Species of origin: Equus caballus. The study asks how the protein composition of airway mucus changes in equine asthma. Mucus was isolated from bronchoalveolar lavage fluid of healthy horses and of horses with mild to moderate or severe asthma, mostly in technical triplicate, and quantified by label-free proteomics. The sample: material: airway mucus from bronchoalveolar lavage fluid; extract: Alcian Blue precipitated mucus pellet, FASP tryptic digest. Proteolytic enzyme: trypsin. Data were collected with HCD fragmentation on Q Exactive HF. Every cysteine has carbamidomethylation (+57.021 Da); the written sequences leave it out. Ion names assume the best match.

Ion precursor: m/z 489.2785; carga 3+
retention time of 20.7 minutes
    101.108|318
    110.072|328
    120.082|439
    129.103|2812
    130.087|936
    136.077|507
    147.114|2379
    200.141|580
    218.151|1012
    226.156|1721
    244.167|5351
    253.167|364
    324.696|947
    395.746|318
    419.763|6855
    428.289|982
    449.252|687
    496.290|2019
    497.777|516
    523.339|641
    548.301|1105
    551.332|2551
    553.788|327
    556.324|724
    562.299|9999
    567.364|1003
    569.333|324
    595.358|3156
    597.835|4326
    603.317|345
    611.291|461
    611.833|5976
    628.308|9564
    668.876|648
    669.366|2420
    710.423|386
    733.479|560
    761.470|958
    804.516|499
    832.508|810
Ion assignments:
101.108 imm. K
129.103 y1-H2O
130.087 y1-NH3
147.114 y1
200.141 a2
226.156 y2-H2O
244.167 y2
419.763 y7++
449.252 b7++
496.290 internal IRPE
497.777 b8++
553.788 b9-NH3++
562.299 b9++
569.333 y5
603.317 b10-NH3++
611.833 b10++
628.308 b5
Hits: {"NLREDIRPEVPK": "high"}
Theoretical neutral mass: 1464.8049 Da | Precursor mass error: +6.0 ppm | Intensity explained: 67% | Backbone bonds with an ion: 6 of 11 | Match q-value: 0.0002 | Neutral mass: 1464.814 Da | Order not shown by the fragments: N1-D5, I6-R7